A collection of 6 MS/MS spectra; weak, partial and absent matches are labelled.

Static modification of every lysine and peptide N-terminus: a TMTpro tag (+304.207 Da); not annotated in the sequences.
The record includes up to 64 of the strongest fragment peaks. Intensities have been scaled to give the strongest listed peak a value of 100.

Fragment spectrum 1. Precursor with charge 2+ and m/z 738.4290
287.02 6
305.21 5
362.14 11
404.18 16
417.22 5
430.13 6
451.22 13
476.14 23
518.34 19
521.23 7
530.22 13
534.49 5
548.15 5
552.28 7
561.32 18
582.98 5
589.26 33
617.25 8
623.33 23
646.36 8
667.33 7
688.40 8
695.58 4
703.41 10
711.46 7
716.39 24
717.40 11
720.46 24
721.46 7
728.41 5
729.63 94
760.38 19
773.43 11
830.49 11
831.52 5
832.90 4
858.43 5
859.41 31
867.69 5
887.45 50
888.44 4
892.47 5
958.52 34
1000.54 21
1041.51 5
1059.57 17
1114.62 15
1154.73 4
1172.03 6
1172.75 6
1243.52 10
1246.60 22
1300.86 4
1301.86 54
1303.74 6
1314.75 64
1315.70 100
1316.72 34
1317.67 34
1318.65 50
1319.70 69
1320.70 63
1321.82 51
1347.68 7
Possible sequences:
1. GNLGGGVVTIER (99%)
Bonds covered: 10 of 11
Termini: one end was not made by the enzyme
Peak assignments: 287.02 -> y2-NH3; 362.14 -> b1; 417.22 -> y3; 476.14 -> b2; 518.34 -> y4; 561.32 -> a3; 589.26 -> b3; 617.25 -> y5; 646.36 -> b4; 703.41 -> b5; 716.39 -> y6; 717.40 -> y6 13C; 729.63 -> prec-H2O++; 760.38 -> b6; 773.43 -> y7; 830.49 -> y8; 859.41 -> b7; 887.45 -> y9; 888.44 -> y9 13C; 958.52 -> b8; 1000.54 -> y10; 1041.51 -> b9-H2O; 1059.57 -> b9; 1114.62 -> y11; 1154.73 -> b10-H2O; 1172.75 -> b10

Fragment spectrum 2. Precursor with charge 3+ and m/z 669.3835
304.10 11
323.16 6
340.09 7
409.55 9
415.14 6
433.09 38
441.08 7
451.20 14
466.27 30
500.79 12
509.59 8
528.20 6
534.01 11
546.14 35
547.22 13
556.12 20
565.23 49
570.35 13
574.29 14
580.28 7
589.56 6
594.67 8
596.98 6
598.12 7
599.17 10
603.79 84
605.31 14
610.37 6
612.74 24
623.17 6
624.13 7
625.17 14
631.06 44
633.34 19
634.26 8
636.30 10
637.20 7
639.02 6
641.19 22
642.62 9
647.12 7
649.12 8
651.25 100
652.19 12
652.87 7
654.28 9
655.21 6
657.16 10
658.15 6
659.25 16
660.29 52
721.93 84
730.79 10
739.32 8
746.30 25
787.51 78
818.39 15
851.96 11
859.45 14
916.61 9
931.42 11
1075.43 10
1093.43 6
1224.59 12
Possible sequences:
1. AITDLISELSLLEER (99%)
Bonds covered: 11 of 14
Termini: one end was not made by the enzyme
Peak assignments: 304.10 -> y2; 415.14 -> y3-H2O; 433.09 -> y3; 500.79 -> b7-H2O++; 509.59 -> b7++; 528.20 -> y4-H2O; 546.14 -> y4; 547.22 -> y4 13C; 565.23 -> b8-H2O++; 574.29 -> b8++; 594.67 -> y10++; 631.06 -> b9++; 641.19 -> y5-H2O; 651.25 -> y11++; 659.25 -> y5; 721.93 -> b11-H2O++; 730.79 -> b11++; 746.30 -> y6; 787.51 -> b12++; 818.39 -> b5; 851.96 -> b13++; 859.45 -> y7; 916.61 -> b14++; 931.42 -> b6; 1075.43 -> y9

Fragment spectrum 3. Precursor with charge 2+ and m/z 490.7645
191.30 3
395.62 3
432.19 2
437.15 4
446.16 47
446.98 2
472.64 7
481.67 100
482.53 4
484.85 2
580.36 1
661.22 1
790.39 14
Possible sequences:
1. AVDAETA (55%)
Peak assignments: 191.30 -> y2; 481.67 -> prec-H2O++; 661.22 -> b4; 790.39 -> b5

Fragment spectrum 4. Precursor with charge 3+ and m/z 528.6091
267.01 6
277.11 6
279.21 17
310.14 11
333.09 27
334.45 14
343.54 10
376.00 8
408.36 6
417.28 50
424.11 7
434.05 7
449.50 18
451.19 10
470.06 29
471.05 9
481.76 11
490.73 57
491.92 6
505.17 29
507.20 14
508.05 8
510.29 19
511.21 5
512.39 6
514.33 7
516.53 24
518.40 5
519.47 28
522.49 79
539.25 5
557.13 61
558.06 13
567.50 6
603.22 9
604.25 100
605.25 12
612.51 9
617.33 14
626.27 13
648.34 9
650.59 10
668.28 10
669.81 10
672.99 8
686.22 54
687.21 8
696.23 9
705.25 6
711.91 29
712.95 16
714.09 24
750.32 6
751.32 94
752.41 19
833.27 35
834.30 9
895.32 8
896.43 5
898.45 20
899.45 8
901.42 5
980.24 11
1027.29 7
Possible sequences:
1. EAVFFQ[+0.9840]SHSAR (99%)
Bonds covered: 10 of 10
Peak assignments: 279.21 -> y5++; 333.09 -> y3; 343.54 -> y6++; 417.28 -> y7++; 434.05 -> b1; 470.06 -> y4; 471.05 -> y4 13C; 481.76 -> y8-H2O++; 490.73 -> y8++; 505.17 -> b2; 514.33 -> b6++; 522.49 -> prec-H2O+++; 539.25 -> y5-H2O; 557.13 -> y5; 558.06 -> y5 13C; 604.25 -> b3; 605.25 -> b3 13C; 617.33 -> b8-H2O++; 626.27 -> b8++; 669.81 -> b9++; 686.22 -> y6; 687.21 -> y6 13C; 696.23 -> b10-H2O++; 705.25 -> b10++; 751.32 -> b4; 752.41 -> b4 13C; 833.27 -> y7; 834.30 -> y7 13C; 898.45 -> b5; 899.45 -> b5 13C; 980.24 -> y8

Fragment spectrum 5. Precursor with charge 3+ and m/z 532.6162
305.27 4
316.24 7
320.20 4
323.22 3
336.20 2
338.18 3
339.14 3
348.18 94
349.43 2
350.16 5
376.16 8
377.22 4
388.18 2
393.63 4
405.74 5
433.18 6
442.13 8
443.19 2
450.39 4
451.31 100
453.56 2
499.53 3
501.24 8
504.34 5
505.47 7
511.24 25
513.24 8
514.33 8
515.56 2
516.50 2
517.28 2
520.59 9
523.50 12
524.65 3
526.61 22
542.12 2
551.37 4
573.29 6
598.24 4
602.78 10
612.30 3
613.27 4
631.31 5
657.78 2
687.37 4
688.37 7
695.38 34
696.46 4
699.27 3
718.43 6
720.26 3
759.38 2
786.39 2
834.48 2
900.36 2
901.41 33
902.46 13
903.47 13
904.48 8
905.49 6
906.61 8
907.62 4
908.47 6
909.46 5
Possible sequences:
1. AHGESDPM[+15.9949]K (99%)
Bonds covered: 7 of 8
Termini: one end was not made by the enzyme
Peak assignments: 348.18 -> a1 or y3++; 350.16 -> b4++; 376.16 -> b1; 405.74 -> y4++; 451.31 -> y1; 513.24 -> b2; 526.61 -> prec-H2O+++; 573.29 -> b8++; 598.24 -> y2; 695.38 -> y3; 696.46 -> y3 13C; 699.27 -> b4; 786.39 -> b5; 901.41 -> b6; 902.46 -> b6 13C

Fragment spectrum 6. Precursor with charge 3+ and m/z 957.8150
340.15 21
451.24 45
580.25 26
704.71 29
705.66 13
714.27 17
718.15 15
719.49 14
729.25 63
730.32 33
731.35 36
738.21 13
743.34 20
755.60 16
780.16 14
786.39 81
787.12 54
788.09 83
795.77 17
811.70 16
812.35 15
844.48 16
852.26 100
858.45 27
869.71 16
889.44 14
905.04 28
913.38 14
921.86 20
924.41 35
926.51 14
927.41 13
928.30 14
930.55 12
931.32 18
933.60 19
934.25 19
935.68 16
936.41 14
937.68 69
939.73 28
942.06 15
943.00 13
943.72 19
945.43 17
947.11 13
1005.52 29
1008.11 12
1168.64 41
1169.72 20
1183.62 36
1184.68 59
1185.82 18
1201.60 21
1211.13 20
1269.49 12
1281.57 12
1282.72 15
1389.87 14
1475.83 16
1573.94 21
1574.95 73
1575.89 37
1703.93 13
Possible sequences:
1. TITDEFEQGTYIYFDYEK as its M+1 isotope (70%)
2. TITDEFEQ[+0.9840]GTYIYFDYEK (20%)
A deamidated peptide is hard to tell from a heavier isotope of the unmodified one.
Peak assignments under the best match: 451.24 -> y1; 580.25 -> y2; 743.34 -> y3; 786.39 -> b11-H2O++; 795.77 -> b11++; 852.26 -> b12++; 858.45 -> y4; 924.41 -> b13-H2O++; 930.55 -> y12++; 933.60 -> b13++; 1005.52 -> y5; 1168.64 -> y6; 1169.72 -> y6 13C; 1201.60 -> b17-H2O++; 1281.57 -> y7

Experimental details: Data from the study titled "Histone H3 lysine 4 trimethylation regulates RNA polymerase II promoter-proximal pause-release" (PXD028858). The specimen is from Mus musculus. Conditions of this sample: strain: E14 embryonic stem cells, DPY30-mAID; material: cells; extract: immunoprecipitate; mixed conditions: vehicle (DMSO) 0 h and auxin 8 h; anti-RNA polymerase II and IgG control pull-downs. The proteins were cleaved with trypsin. Precursors were fragmented using CID; instrument: Orbitrap Fusion Lumos. Fragments were measured at unit resolution, so match them within 0.5 m/z.